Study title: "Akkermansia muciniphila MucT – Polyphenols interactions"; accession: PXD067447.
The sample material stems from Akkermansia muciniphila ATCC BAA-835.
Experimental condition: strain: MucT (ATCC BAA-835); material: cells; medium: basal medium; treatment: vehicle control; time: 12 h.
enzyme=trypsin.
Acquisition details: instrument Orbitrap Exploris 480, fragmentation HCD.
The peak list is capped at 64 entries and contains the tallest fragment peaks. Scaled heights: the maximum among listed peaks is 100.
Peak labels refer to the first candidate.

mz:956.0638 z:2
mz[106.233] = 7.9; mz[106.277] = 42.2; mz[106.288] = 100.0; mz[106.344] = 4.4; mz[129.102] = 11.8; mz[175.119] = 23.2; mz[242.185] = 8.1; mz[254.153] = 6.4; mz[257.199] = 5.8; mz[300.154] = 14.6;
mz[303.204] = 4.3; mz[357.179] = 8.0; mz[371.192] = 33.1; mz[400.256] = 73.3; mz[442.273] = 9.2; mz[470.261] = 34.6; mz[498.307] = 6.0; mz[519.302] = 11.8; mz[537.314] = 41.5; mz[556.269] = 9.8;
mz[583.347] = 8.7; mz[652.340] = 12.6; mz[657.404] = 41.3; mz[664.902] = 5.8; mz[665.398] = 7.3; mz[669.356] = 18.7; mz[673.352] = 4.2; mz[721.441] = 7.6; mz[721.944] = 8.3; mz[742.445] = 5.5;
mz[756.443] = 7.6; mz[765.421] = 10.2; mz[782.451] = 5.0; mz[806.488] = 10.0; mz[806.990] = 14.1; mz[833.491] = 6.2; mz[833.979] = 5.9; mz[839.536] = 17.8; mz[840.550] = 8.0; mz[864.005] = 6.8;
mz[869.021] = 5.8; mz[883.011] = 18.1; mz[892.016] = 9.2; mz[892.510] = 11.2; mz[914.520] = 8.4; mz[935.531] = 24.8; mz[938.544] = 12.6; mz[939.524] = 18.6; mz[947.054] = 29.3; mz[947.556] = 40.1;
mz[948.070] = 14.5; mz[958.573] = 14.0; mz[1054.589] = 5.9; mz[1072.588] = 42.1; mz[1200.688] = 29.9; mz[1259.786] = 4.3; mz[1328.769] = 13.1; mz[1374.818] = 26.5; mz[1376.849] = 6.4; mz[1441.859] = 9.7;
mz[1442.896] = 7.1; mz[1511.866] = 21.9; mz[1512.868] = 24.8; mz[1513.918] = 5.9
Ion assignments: y3 +GVK = 303.204; y4 +P = 400.256; y5 +H = 537.314; y6 +D = 652.340; y7 +L = 765.421; y9 +GL = 935.531; y10 +H = 1072.588; y11 +K = 1200.688; y12 +K = 1328.769; y12^2 = 664.902; y13 +L = 1441.859; y13^2 = 721.441; y15^2 +AV = 806.488; y16^2 +D = 864.005; b3 +ALD = 300.154; b4 +A = 371.192; b5 +V = 470.261; b6 +L = 583.347; b8 +KK = 839.536; b12 = 1259.786; b13 +D = 1374.818; b14 +H = 1511.866; b14^2 = 756.443; b16^2 +PG = 833.491; b17^2 +V = 883.011; y1-H2O = 129.102; y10-H2O = 1054.589; b9-H2O = 958.573; precursor-H2O^2 = 947.054; precursor-NH3^2 = 947.556; internal LK = 242.185; internal PGV = 254.153; internal KK = 257.199; y12^2 13C = 665.398; y13^2 13C = 721.944; y15^2 13C = 806.990; b14 13C = 1512.868
Match: ALDAVLKKHGLLDHPGVK (very strong, 99%)
PTMs: none | Chemical formula: C87H147N25O23 | Calculated monoisotopic mass: 1910.1102 Da | Mass error: +1.5 ppm | Share of listed intensity explained: 62% | Cleavages seen: 15 of 17 | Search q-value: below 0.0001 | Species: Akkermansia muciniphila | Residues whose order the peaks leave open: A1-L2, G10-L11